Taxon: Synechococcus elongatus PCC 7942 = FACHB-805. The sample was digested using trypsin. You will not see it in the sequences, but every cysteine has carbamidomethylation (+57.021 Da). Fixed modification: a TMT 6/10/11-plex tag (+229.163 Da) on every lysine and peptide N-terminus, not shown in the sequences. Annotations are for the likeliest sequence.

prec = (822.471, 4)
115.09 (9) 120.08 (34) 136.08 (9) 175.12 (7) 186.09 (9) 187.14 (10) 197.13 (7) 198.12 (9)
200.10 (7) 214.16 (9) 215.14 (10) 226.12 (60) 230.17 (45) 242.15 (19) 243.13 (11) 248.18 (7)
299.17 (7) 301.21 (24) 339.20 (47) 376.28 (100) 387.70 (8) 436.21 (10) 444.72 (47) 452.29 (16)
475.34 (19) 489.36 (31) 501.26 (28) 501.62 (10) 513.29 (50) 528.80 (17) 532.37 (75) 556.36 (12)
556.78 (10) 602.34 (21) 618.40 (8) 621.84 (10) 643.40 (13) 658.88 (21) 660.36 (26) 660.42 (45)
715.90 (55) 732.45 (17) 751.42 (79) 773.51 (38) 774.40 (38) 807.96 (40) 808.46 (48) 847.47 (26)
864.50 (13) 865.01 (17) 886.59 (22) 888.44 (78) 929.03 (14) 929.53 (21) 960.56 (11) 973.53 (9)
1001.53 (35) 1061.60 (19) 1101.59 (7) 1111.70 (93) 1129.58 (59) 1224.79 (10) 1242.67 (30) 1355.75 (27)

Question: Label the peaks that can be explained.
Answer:
* 120.08 = imm(F)
* 230.17 = cleaved tag
* 299.17 = internal LNA
* 376.28 = y1
* 489.36 = y2
* 528.80 = b7 2+
* 602.34 = b8 2+
* 618.40 = y3
* 658.88 = b9 2+
* 715.90 = b10 2+
* 732.45 = y4
* 751.42 = b11 2+
* 807.96 = b12 2+
* 808.46 = b12 2+ M+1
* 847.47 = y5
* 864.50 = b13 2+
* 865.01 = b13 2+ M+1
* 929.03 = b14 2+
* 929.53 = b14 2+ M+1
* 960.56 = y6
* 1061.60 = y7

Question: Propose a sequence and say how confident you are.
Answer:
- ERVNSLQFLNALLEAQGITLDNELK (0.99)
Likely co-fragmented peptide: APDFNNLQILPQLLQGVK (3+), giving y2 475.34, b3 513.29, y3 532.37, b4 660.36, y4 660.42, y5 773.51, b5 774.40, y6 886.59, b6 888.44, b7 1001.53, y8 1111.70, b8 1129.58, y9 1224.79, b9 1242.67, b10 1355.75